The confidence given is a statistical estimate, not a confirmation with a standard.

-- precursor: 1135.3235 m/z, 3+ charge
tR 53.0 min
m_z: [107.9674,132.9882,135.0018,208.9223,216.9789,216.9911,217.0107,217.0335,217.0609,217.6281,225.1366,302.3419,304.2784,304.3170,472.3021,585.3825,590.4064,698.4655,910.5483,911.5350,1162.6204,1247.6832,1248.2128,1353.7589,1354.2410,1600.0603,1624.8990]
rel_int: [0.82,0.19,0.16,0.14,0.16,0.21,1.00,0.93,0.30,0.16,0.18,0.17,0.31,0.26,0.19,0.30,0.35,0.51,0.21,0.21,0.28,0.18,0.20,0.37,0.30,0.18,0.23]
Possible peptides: {"(tmt)-LELLPDTLLRPAPLLATGQPSGSEDLTK(tmt)": 0.60}
Measured neutral mass: 3402.949 Da
Fragment annotation:
b2: 472.3021
b3: 585.3825
y3: 590.4064
b4: 698.4655
b6: 910.5483
y9: 1162.6204
y22^2+: 1247.6832
y24^2+: 1353.7589

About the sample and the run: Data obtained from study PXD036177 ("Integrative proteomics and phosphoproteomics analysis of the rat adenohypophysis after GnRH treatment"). Sample: Rattus norvegicus. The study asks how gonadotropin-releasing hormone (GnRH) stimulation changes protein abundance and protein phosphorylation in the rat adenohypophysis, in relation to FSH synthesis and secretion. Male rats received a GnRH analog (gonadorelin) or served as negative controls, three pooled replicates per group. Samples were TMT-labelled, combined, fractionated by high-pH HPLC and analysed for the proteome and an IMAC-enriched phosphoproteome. The sample: material: adenohypophysis; multiplexed conditions: negative control and GnRH (gonadorelin) treated. The digest was prepared with trypsin. Spectra from Q Exactive HF, fragmentation method HCD.